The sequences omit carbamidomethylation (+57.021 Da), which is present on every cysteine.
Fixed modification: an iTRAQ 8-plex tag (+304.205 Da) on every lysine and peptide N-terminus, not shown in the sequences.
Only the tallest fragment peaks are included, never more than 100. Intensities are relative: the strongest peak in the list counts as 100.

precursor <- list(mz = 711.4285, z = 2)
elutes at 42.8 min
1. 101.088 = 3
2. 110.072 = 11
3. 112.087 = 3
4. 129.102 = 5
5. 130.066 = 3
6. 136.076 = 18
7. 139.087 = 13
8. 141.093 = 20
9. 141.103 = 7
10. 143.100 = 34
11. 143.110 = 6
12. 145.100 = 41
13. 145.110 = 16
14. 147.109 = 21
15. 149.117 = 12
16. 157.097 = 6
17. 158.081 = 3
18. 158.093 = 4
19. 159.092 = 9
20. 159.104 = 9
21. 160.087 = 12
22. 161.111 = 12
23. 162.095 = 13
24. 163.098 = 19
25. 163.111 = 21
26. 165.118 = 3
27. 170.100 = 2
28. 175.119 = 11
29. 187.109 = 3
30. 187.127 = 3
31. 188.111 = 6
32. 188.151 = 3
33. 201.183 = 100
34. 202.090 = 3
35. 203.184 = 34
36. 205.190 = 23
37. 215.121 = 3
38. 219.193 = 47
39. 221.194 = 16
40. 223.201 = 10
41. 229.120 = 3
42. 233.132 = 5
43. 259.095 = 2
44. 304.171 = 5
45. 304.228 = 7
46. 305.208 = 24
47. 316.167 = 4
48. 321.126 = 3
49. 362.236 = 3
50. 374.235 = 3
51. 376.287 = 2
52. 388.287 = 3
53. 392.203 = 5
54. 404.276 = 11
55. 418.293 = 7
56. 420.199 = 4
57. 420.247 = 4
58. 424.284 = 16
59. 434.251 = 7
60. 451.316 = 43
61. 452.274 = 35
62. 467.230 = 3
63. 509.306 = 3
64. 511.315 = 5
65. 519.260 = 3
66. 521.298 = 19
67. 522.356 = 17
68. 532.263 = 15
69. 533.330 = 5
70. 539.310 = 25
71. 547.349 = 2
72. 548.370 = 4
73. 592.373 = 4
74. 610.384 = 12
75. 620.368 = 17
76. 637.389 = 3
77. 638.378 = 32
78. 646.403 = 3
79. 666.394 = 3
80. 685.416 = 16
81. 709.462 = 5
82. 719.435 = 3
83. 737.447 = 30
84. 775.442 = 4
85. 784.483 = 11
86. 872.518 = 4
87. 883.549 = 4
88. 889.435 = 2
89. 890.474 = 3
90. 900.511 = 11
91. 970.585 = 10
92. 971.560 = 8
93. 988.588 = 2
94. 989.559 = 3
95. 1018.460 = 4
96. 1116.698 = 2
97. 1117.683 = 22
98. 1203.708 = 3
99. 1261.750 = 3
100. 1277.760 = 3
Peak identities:
- y1, 451.316
- b1, 452.274
- b3, 638.378
- b4, 737.447
- b2, 539.310
- b2-H2O, 521.298
- Y immonium, 136.076
- y2, 522.356
- b3-H2O, 620.368
- a1, 424.284
- y3, 685.416
- a3, 610.384
- b5, 900.511
- y4, 784.483
- y6, 970.585
- a2, 511.315
- y5, 883.549
- a5, 872.518
- b4-H2O, 719.435
Candidates:
* FSVVYAK (prob. 0.99)
Elemental formula: C54[13C]14H108N14[15N]2O16
Calculated mass: 1420.8540 Da
Share of listed intensity explained: 29%
Bond coverage: 6 of 6
Observed mass: 1420.842 Da
Further peaks fit a co-eluting peptide: VELEDWNGR, charge 2, m/z 711.37; its peaks: y1 175.119, y4 532.263, b3 646.403, b4 775.442, b5 890.474, y8 1018.460

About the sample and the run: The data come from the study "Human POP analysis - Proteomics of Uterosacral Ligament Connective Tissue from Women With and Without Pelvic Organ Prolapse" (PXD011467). Derived from Homo sapiens. Sample details: material: uterosacral ligament connective tissue. The peptides result from digestion with trypsin. The spectra were recorded on Q Exactive.